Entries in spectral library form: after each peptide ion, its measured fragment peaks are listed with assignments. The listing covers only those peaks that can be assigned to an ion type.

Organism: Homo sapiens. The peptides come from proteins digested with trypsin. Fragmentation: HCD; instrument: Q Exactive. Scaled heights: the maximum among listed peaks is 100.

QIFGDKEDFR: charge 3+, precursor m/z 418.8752
88.040; 2 = immonium D
101.071; 5 = a1
102.055; 7 = immonium E
112.087; 4 = immonium R-NH3
120.081; 100 = immonium F
158.093; 9 = y1-NH3
175.119; 27 = y1
214.155; 8 = a2
224.138; 8 = b2-H2O
240.134; 3 = int. KE-H2O
258.146; 3 = int. KE
305.161; 4 = y2-NH3
320.122; 2 = int. FGD
322.187; 55 = y2
347.679; 4 = y5²⁺
371.207; 2 = b3-H2O
433.702; 4 = y7²⁺
437.212; 7 = y3
543.254; 3 = b5-H2O
566.256; 10 = y4
694.354; 3 = y5
809.373; 2 = y6
866.402; 3 = y7
Certainty: 99%

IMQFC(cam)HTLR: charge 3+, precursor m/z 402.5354
84.045; 6 = immonium Q-NH3
86.097; 100 = immonium L/I
101.071; 2 = immonium Q
104.053; 9 = immonium M
110.072; 23 = immonium H
112.087; 3 = immonium R-NH3
120.081; 24 = immonium F
133.043; 4 = immonium C(cam)
158.092; 8 = y1-NH3
175.119; 27 = y1
217.137; 5 = a2
260.106; 3 = int. MQ
271.176; 3 = y2-NH3
288.202; 6 = y2
298.096; 3 = int. C(cam)H
389.250; 4 = y3
526.308; 4 = y4
686.340; 4 = y5
833.407; 4 = y6
Certainty: 99%

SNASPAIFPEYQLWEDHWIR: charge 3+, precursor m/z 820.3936
175.119; 32 = y1
185.055; 17 = b2-NH3
202.082; 100 = b2
245.127; 14 = a3
256.128; 21 = int. ASP
273.119; 32 = b3
282.180; 57 = int. PAI
343.125; 15 = b4-NH3
390.165; 12 = int. PEY
611.341; 85 = y4
726.376; 20 = y5
855.404; 14 = y6
1041.481; 22 = y7
1154.583; 24 = y8
1282.612; 14 = y9
1671.801; 37 = y12
Certainty: 90%